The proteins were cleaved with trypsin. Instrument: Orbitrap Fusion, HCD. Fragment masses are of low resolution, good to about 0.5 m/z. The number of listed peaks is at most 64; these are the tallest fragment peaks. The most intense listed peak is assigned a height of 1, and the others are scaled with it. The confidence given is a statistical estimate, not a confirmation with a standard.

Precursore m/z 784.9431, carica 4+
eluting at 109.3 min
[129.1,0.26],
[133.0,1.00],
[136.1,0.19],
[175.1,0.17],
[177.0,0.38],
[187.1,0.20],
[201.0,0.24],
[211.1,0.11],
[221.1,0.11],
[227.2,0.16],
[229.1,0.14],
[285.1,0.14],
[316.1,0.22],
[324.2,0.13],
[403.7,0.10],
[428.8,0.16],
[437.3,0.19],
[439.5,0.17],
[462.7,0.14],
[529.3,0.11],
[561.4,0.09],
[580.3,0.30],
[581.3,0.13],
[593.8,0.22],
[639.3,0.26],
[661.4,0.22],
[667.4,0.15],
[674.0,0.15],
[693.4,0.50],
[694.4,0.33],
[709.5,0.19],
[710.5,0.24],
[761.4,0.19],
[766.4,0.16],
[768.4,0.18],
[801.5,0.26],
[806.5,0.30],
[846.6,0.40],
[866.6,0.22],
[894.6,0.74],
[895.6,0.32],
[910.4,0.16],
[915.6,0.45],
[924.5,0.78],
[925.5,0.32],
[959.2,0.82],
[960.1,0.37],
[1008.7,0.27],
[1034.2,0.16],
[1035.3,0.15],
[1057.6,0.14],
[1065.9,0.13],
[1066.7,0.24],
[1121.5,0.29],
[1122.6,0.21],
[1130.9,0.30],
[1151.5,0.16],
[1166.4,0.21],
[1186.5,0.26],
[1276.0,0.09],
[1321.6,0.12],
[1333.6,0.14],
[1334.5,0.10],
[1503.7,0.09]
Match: AGKPLLIIAEDVEGEALATLVVNTM[Oxidation]RGIVK
Certainty: probable
Mods: oxidation on M25 | Chemical formula: C139H242N36O43S | Mass error: -4.6 ppm | Share of listed intensity explained: 33%
Labelled peaks:
y18++	959.2
y17++	894.6
b7	693.4
b8	806.5
b6	580.3
y21++	1130.9
b11 or y21-H2O++	1121.5
y19++	1008.7
y15++	801.5
y22++	1166.4
y13++	709.5
b15++	768.4
b9++	439.5
y12++	674.0
a3 or y2-NH3	229.1
y20++	1065.9
b6 iso1	581.3
b8++	403.7
b11++	561.4